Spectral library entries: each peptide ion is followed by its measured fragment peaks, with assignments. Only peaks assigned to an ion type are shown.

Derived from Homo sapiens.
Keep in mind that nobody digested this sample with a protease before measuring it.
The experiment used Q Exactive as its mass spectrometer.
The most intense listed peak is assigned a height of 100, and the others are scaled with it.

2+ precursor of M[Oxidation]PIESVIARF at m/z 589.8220
120.0778	100	imm(F)
166.0858	21	y1
245.0955	23	b2
294.1806	24	b3-CH4SO
358.1745	14	b3
393.2226	16	y3
506.3073	33	y4
605.3777	31	y5
692.4076	77	y6
821.4532	90	y7
934.5396	63	y8
1031.5695	45	y9
Confidence in the match: very high, 99%

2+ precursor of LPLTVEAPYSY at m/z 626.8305
136.0757	100	imm(Y)
182.0812	43	y1
183.1497	13	a2
211.1447	11	b2
251.1031	7	y2-H2O
269.1133	36	y2
348.1544	9	int(PYS)
511.2215	7	y4-H2O
529.2316	5	y4
611.3387	16	int(PLTVEA)
653.3862	9	b6
706.4170	11	b7-H2O
724.4226	43	b7
821.4767	7	b8
Confidence in the match: very high, 99%

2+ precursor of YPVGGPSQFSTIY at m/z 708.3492
136.0757	18	imm(Y)
182.0814	20	y1
187.1443	7	int(TI-CO)
215.1396	4	int(TI)
261.1245	4	b2
295.1652	10	y2
640.3048	5	b7-H2O
658.3223	10	b7
786.3778	94	b8
916.4140	3	b9-NH3
933.4469	36	b9
1002.4681	45	b10-H2O
1020.4800	9	b10
1093.5280	6	a11
1103.5149	100	b11-H2O
1121.5287	17	b11
Confidence in the match: very high, 98%